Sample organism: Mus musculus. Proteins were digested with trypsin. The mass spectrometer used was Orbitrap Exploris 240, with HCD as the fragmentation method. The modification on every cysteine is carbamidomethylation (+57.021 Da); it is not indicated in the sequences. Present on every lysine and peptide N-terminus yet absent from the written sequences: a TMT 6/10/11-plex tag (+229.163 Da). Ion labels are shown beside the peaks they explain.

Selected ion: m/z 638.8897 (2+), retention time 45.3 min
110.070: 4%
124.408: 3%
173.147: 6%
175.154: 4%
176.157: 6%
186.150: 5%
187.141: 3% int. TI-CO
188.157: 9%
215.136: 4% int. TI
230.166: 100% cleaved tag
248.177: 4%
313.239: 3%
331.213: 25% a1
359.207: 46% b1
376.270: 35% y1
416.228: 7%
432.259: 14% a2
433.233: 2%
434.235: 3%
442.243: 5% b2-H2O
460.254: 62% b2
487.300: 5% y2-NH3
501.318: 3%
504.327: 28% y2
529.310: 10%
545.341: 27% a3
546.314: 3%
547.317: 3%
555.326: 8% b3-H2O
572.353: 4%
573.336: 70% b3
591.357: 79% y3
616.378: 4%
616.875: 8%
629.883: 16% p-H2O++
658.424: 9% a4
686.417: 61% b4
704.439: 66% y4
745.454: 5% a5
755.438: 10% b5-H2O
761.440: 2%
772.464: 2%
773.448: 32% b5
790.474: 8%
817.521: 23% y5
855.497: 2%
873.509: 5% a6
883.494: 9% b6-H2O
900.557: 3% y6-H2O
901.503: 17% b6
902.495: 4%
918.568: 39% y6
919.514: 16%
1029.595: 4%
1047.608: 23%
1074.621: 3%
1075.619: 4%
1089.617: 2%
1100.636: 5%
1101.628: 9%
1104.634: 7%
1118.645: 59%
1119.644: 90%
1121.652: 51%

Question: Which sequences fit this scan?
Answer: ETILSQK - near certain

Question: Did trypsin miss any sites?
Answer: No missed sites.

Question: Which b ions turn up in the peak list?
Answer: b1, b2, b3, b4, b5 and b6.